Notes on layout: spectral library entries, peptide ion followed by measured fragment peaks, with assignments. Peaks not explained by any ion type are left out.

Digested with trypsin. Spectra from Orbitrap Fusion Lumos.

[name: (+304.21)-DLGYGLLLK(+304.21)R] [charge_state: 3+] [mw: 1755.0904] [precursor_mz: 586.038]
ProductMz	height	ion
305.215	114	whole tag
420.241	443	b1
533.327	94	b2
580.034	92	prec-H2O^3
590.345	210	b3
590.396	143	y2-NH3
612.391	137	y8^2
668.935	1000	y9^2
703.479	211	y3-NH3
810.430	483	b5
816.560	88	y4-NH3
923.514	328	b6
1003.694	148	y6
1036.602	149	b7
1149.690	96	b8
1223.779	240	y8
1336.873	83	y9
END
Confidence: 0.99

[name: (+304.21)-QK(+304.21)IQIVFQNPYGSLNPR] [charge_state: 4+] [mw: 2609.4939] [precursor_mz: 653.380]
ProductMz	height	ion
305.215	911	whole tag
433.292	375	b2^2
489.832	297	b3^2
553.862	1000	b4^2
610.405	883	b5^2
625.336	554	y6-H2O
643.352	658	y6
659.939	992	b6^2
733.474	282	b7^2
903.464	746	y8
END
Confidence: 0.99

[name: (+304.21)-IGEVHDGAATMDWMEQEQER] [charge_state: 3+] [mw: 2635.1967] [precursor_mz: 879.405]
ProductMz	height	ion
110.071	571	imm. H
159.091	40	imm. W
175.118	138	y1
237.134	33	int VH
244.092	35	int DGA
253.092	143	int HD
304.160	43	y2
310.113	61	int HDG
352.160	44	int VHD
381.150	51	int HDGA
390.303	44	a1
418.298	130	b1
420.747	336	b5^2
432.218	129	y3
475.320	71	b2
478.261	625	b6^2
506.771	1000	b7^2
542.290	617	b8^2
577.808	324	b9^2
604.361	790	b3
619.327	352	b10-H2O^2
628.331	86	b10^2
675.435	146	a4
689.319	186	y5
703.429	948	b4
742.360	45	b12-H2O^2
742.860	55	b12-H2O^2 iso1
751.365	230	b12^2
751.866	353	b12^2 iso1
818.360	250	y6
840.490	69	b5
873.734	46	prec-NH3^3
949.400	252	y7
955.515	44	b6
1083.570	33	b8
1135.479	410	y8
1136.482	451	y8 iso1
1233.487	35	y9-NH3
1250.506	228	y9
1251.507	308	y9 iso1
1381.547	157	y10
1482.594	179	y11
1483.594	308	y11 iso1
1553.628	116	y12
1664.676	32	y14-NH3
1681.684	89	y14
1796.714	61	y15
END
Confidence: 0.99

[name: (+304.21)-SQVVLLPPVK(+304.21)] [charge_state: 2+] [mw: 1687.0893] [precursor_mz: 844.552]
ProductMz	height	ion
305.216	109	whole tag
451.321	155	y1
520.304	139	b2
619.374	186	b3
647.440	121	y3
718.444	361	b4
744.494	1000	y4
831.523	346	b5
944.605	269	b6
END
Confidence: 0.99

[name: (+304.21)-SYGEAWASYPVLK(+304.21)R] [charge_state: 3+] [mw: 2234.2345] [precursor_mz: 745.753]
ProductMz	height	ion
159.091	565	imm. W
305.215	346	whole tag
392.246	391	b1
458.814	185	y5^2
459.318	209	y5^2 iso1
555.307	210	b2
740.081	253	prec-NH3^3
741.370	566	b4
812.410	1000	b5
899.595	208	y5-NH3
916.625	877	y5
998.490	224	b6
1138.547	141	b8-H2O
1139.551	142	b8-H2O iso1
1156.552	193	b8
1166.719	351	y7
1167.714	443	y7 iso1
1237.767	454	y8
1238.764	612	y8 iso1
1423.836	200	y9
1494.876	142	y10
1495.876	220	y10 iso1
END
Confidence: 0.99

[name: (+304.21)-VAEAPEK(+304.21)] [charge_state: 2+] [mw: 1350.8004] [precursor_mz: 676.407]
ProductMz	height	ion
305.214	297	whole tag
376.288	321	a1
404.283	704	b1
451.320	421	y1
475.319	290	b2
576.369	130	a3
580.361	59	y2
604.362	1000	b3
667.403	80	prec-H2O^2
748.452	573	y4
859.482	72	y5-H2O
873.503	36	a6
877.494	183	y5
901.494	156	b6
948.532	606	y6
END
Confidence: 0.95